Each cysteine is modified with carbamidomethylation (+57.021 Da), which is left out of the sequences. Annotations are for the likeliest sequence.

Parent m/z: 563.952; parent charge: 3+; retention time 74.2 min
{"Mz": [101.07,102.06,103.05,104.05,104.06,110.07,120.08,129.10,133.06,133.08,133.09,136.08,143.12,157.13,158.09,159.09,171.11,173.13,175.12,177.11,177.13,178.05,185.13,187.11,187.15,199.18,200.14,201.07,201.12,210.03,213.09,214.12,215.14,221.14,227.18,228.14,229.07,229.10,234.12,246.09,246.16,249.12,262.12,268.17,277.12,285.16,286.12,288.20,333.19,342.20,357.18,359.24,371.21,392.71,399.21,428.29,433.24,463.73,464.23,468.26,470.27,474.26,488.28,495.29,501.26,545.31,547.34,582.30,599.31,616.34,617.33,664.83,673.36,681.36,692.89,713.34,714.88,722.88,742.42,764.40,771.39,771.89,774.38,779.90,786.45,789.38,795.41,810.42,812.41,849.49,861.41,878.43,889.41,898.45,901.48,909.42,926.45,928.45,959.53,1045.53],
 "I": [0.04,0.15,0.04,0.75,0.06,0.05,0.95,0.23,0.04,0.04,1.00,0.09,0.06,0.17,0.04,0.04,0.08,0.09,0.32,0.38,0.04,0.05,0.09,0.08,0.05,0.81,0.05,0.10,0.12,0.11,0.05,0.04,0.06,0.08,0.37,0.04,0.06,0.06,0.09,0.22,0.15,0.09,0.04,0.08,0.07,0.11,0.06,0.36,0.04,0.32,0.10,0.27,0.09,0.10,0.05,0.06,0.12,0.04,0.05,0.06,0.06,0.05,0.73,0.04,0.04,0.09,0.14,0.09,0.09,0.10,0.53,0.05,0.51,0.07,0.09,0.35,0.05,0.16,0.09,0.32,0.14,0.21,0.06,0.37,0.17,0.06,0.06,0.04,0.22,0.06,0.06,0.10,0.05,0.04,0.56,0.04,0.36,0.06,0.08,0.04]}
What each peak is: 175.12 -> y(1), 246.16 -> y(2), 359.24 -> y(3), 488.28 -> y(4), 617.33 -> y(5), 764.40 -> y(6), 878.43 -> y(7), 722.88 -> y(12)++, 779.90 -> y(13)++, 246.09 -> b(2), 501.26 -> b(4), 713.34 -> b(6), 357.18 -> b(6)++, 812.41 -> b(7), 926.45 -> b(8), 463.73 -> b(8)++, 158.09 -> y(1)-NH3, 470.27 -> y(4)-H2O, 599.31 -> y(5)-H2O, 861.41 -> y(7)-NH3, 771.39 -> y(13)-NH3++, 229.07 -> b(2)-NH3, 157.13 -> internal LA-CO, 185.13 -> internal LA, 213.09 -> internal PD, 214.12 -> internal NV, 234.12 -> internal NF-CO, 249.12 -> internal FE-CO, 262.12 -> internal NF, 277.12 -> internal FE, 468.26 -> internal VRPD, 102.06 -> imm(E), 104.05 -> imm(M), 120.08 -> imm(F), 771.89 -> y(13)-NH3++ 13C
Proposed peptides: {"MNVRPDVNFEELAR": "99%"}
Modified residues: none; Monoisotopic mass: 1688.8304 Da; Cleavages seen: 11 of 13; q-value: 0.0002; Precursor neutral mass: 1688.834 Da; Residues the ladder does not order: V3-R4, P5-D6
Likely also present: IIDLGAAADLR (2+), giving 227.18 -> b(2), 288.20 -> y(2), 342.20 -> b(3), 545.31 -> y(5), 616.34 -> y(6), 673.36 -> y(7), 786.45 -> y(8), 901.48 -> y(9)

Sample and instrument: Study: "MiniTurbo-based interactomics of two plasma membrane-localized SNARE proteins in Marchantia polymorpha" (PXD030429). The sample analysed here came from Marchantia polymorpha. Protein cleavage by trypsin. The instrument in this experiment was Q Exactive; ions were fragmented by HCD.